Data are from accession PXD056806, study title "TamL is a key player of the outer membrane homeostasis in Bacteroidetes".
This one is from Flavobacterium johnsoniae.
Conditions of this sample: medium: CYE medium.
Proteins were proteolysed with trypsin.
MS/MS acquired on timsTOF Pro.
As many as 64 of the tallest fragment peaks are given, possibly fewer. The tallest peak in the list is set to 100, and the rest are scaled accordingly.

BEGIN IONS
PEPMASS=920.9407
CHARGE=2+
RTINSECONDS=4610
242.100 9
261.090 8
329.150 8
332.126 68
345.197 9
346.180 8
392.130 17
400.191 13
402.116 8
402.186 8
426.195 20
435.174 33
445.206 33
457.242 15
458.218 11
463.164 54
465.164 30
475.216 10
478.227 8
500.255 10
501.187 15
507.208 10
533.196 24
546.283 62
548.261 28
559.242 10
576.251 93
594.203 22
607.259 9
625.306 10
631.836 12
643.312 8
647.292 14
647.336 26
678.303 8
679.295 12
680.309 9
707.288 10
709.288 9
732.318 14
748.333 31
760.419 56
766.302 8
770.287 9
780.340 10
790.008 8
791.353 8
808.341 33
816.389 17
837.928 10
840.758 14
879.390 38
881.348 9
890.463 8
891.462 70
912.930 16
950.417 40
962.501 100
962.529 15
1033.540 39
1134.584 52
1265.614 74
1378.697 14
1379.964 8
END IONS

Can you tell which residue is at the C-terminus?
The residue is lysine (K).

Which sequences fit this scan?
1) AMEMIMTAAMITAEQAK, almost certain, 99%

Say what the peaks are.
{"y5": 546.283, "y6 +T": 647.336, "y7 +I": 760.419, "y8 +M": 891.462, "y9 +A": 962.501, "y10 +A": 1033.540, "y11 +T": 1134.584, "y12 +M": 1265.614, "y13 +I": 1378.697, "b3 +AME": 332.126, "b4 +M": 463.164, "b5 +I": 576.251, "b6 +M": 707.288, "b7 +T": 808.341, "b8 +A": 879.390, "b9 +A": 950.417, "y4-H2O": 457.242, "y4-NH3": 458.218, "a4": 435.174, "a6": 679.295, "a7": 780.340, "internal-ME": 261.090, "internal-IMT": 346.180, "internal-MEM": 392.130}

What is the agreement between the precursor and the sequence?
The mass error is +3.6 ppm, as the calculated m/z is 920.9374.

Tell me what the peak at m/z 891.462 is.
The peak at m/z 891.462 belongs to y8, i.e. the last 8 residues (MITAEQAK), charge 1+.

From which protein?
Enoyl-CoA hydratase (SAMN05444388_108114, A0A1M5REY5), residues 159 to 175.